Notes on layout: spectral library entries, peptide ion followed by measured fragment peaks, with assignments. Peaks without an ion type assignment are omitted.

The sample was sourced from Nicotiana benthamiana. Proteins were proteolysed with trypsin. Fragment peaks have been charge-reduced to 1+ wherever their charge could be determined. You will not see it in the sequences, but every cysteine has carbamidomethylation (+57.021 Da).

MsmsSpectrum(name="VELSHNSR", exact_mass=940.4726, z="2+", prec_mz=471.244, mz=np.array([102.055,110.071,112.087,175.119,201.123,225.098,229.118,257.130,262.151,291.641,338.182,342.203,376.193,462.239,513.253,600.285,696.346,713.368,824.401,842.411,941.482]), I=np.array([5,7,1,6,33,2,37,12,2,1,1,2,7,2,17,62,2,100,24,37,41]), label=["imm. E","imm. H","imm. R-NH3","y1","a2","internal-SH","b2","y4++","y2","y5-H2O++","internal-LSH","b3","y3","prec-H2O++","y4","y5","y6-NH3","y6","y7-H2O","y7","prec"])
How sure: confident

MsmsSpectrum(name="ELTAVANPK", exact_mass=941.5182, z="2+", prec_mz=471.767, mz=np.array([101.107,102.055,129.102,130.086,147.113,215.139,225.123,243.134,244.165,326.171,358.209,397.208,429.244,528.314,599.351,700.398]), I=np.array([7,11,100,8,25,33,5,8,25,11,6,6,23,28,22,33]), label=["imm. K","a1","y1-H2O","y1-NH3","y1","a2","b2-H2O","b2","y2","b3-H2O","y3","b4-H2O","y4","y5","y6","y7"])
How sure: confident

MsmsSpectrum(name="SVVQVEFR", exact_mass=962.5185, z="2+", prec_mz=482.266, mz=np.array([101.071,102.055,120.081,158.092,159.113,175.119,187.107,200.139,228.134,286.176,305.159,322.187,380.703,451.229,550.298,660.345,661.330,678.356,777.424]), I=np.array([5,8,21,3,84,18,48,2,17,4,3,15,3,14,50,15,15,63,100]), label=["imm. Q","imm. E","imm. F","y1-NH3","a2","y1","b2","internal-VQ-CO","internal-VQ","b3","y2-NH3","y2","y6-NH3++","y3","y4","y5-H2O","y5-NH3","y5","y6"])
How sure: confident

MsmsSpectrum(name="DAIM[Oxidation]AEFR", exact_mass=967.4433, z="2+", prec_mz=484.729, mz=np.array([120.081,158.092,159.076,175.119,187.071,261.126,282.145,300.155,322.187,332.164,447.190,451.230,522.266,605.304,669.301,718.389,782.385]), I=np.array([18,2,26,13,27,5,3,12,21,2,3,10,61,65,100,16,40]), label=["imm. F","y1-NH3","a2","y1","b2","internal-IM[Oxidation]","b3-H2O","b3","y2","internal-AIM[Oxidation]","b4","y3","y4","y5-CH4SO","y5","y6-CH4SO","y6"])
How sure: confident